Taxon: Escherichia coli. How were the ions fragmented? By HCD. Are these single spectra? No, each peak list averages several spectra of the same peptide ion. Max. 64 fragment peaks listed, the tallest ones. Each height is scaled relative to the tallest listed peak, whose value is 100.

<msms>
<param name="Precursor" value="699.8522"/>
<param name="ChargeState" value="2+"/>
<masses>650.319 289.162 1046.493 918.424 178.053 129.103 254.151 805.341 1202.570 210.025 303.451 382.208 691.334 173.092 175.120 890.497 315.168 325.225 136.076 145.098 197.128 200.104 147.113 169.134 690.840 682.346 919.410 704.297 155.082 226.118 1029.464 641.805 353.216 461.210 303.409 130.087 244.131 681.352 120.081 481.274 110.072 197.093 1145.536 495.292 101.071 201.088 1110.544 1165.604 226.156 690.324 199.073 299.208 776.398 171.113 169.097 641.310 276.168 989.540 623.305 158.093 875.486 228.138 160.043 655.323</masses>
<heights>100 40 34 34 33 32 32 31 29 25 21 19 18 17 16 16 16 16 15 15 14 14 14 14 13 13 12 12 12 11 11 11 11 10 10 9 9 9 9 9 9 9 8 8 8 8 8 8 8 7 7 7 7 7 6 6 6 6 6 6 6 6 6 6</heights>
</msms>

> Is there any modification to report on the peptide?
No, none.

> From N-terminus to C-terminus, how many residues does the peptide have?
It has 13 residues.

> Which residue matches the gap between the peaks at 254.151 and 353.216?
The gap comes to 99.065. The residue that fits is valine (V), residue mass 99.068.

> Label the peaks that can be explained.
650.319  y12++
289.162  y2
1046.493  y9
918.424  y8
254.151  b3
805.341  y7
1202.570  y11
382.208  internal PGVQ
691.334  p-NH3++
175.120  y1
325.225  a4
197.128  b2
169.134  a2
690.840  p-H2O++
704.297  y6
155.082  internal PG
1029.464  y9-NH3
641.805  y12-NH3++
353.216  b4
461.210  y4
481.274  b5
1145.536  y10
495.292  internal PGVQL
101.071  immonium Q
1110.544  b11
226.156  a3
641.310  y12-H2O++
158.093  y1-NH3
228.138  internal VQ

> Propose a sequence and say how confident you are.
VPGVQLTNEGDNR - 0.99